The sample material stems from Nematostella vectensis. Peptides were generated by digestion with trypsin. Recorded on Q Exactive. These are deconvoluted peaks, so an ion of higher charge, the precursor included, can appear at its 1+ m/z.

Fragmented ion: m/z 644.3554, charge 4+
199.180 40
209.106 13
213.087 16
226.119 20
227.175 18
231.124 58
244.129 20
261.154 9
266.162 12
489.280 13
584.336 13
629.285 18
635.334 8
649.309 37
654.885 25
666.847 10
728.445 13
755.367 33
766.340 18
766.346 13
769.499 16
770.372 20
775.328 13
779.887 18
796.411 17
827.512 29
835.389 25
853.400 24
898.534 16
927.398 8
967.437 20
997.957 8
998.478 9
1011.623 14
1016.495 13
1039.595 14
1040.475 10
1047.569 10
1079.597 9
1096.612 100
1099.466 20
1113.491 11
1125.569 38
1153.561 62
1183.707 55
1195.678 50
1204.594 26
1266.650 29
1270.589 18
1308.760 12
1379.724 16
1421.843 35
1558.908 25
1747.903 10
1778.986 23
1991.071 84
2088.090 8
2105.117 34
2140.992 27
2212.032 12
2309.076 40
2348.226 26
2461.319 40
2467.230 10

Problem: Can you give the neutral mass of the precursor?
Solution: That works out to 2573.392 Da: (m/z − 1.00728) × 4.

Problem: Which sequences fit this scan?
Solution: ILDKNPDYGHILVGPDVTRPINK, probability 0.99

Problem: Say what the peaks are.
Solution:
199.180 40 a2
209.106 13 unassigned
213.087 16 int. PD
226.119 20 unassigned
227.175 18 b2
231.124 58 unassigned
244.129 20 y2-NH3
261.154 9 y2
266.162 12 unassigned
489.280 13 unassigned
584.336 13 b5
629.285 18 unassigned
635.334 8 unassigned
649.309 37 unassigned
654.885 25 y12++
666.847 10 unassigned
728.445 13 y6
755.367 33 unassigned
766.340 18 unassigned
766.346 13 unassigned
769.499 16 unassigned
770.372 20 unassigned
775.328 13 unassigned
779.887 18 unassigned
796.411 17 b7
827.512 29 y7
835.389 25 unassigned
853.400 24 unassigned
898.534 16 unassigned
927.398 8 unassigned
967.437 20 unassigned
997.957 8 unassigned
998.478 9 unassigned
1011.623 14 unassigned
1016.495 13 b9
1039.595 14 y9
1040.475 10 unassigned
1047.569 10 unassigned
1079.597 9 y10-NH3
1096.612 100 y10
1099.466 20 unassigned
1113.491 11 unassigned
1125.569 38 a10
1153.561 62 b10
1183.707 55 unassigned
1195.678 50 y11
1204.594 26 unassigned
1266.650 29 b11
1270.589 18 unassigned
1308.760 12 y12
1379.724 16 b12
1421.843 35 y13
1558.908 25 y14
1747.903 10 b16
1778.986 23 y16
1991.071 84 y18
2088.090 8 y19-NH3
2105.117 34 y19
2140.992 27 unassigned
2212.032 12 unassigned
2309.076 40 unassigned
2348.226 26 y21
2461.319 40 y22
2467.230 10 unassigned

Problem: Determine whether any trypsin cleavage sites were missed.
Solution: The sequence shows 1: after K4.